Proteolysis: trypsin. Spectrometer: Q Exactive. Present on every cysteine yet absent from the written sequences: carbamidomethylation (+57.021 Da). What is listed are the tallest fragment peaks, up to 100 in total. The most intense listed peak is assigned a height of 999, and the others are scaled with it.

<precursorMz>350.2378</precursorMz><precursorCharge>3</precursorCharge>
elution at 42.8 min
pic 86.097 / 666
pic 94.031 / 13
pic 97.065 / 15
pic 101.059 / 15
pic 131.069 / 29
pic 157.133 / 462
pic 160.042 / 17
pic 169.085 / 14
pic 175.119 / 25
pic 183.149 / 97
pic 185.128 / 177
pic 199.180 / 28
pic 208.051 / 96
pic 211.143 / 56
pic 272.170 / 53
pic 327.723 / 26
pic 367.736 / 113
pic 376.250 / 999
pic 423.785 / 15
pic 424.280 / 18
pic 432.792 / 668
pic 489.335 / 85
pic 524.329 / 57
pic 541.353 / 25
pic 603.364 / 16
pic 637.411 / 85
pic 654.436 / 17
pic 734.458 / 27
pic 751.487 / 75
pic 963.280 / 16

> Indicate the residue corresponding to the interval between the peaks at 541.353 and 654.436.
Taking the difference yields 113.083, in agreement with leucine or isoleucine (L/I), residue mass 113.084.

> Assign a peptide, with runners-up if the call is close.
ALLPLLRPR, probability 0.99

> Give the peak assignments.
86.097 immonium L/I, 157.133 a2, 175.119 y1, 183.149 internal-LP-CO, 185.128 b2, 211.143 internal-LP, 272.170 y2, 327.723 y5²⁺, 367.736 y6-NH3²⁺, 376.250 y6²⁺, 424.280 y7-NH3²⁺, 432.792 y7²⁺, 489.335 y8²⁺, 524.329 y4-NH3, 541.353 y4, 637.411 y5-NH3, 654.436 y5, 734.458 y6-NH3, 751.487 y6